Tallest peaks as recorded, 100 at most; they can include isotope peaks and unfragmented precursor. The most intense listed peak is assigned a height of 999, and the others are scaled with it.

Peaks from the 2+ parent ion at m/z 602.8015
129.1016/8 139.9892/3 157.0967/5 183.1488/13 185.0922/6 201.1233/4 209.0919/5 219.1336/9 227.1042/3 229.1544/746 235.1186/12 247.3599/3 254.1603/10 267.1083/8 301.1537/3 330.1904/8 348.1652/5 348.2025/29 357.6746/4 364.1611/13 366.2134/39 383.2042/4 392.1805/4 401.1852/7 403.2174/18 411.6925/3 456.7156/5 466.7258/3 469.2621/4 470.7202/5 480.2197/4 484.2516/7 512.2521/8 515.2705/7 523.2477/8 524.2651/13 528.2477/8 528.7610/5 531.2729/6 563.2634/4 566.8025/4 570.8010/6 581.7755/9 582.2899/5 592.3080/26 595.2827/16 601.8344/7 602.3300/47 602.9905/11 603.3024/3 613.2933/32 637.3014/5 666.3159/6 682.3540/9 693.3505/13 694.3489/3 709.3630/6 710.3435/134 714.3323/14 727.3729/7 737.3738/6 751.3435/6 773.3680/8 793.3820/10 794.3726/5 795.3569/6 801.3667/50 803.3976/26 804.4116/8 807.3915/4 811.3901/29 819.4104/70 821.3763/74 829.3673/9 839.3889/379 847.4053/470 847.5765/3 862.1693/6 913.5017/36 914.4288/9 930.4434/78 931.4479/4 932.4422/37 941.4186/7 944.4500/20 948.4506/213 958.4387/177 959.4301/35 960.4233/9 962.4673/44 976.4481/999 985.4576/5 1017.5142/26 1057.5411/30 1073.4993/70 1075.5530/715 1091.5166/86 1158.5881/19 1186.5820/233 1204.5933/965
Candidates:
1. EPRETPEHPL [99%]
Organism: Homo sapiens
Peak annotations:
b8: 976.4481
precursor: 1204.5933
y2: 229.1544
y9: 1075.5530
b7: 839.3889
a8: 948.4506
b8-18: 958.4387
b6: 710.3435
b7-18: 821.3763
b9: 1073.4993
y3: 366.2134
b5: 613.2933
y9-18: 1057.5411
a7: 811.3901
y3-18: 348.2025
y5: 592.3080
b5-18: 595.2827
y6: 693.3505
int(PEH): 364.1611
int(HP): 235.1186
int(PR): 254.1603
a6: 682.3540
b9-18^2: 528.2477
int(EH): 267.1083
int(PRET): 484.2516
b2-18: 209.0919
b3: 383.2042
y6 M+1: 694.3489
b2: 227.1042

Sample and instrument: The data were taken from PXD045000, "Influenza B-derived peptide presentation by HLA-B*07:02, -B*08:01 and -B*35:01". Species of origin: Homo sapiens. Data were acquired on peptides that had not been treated with a protease. The mass spectrometer used for acquisition was Q Exactive.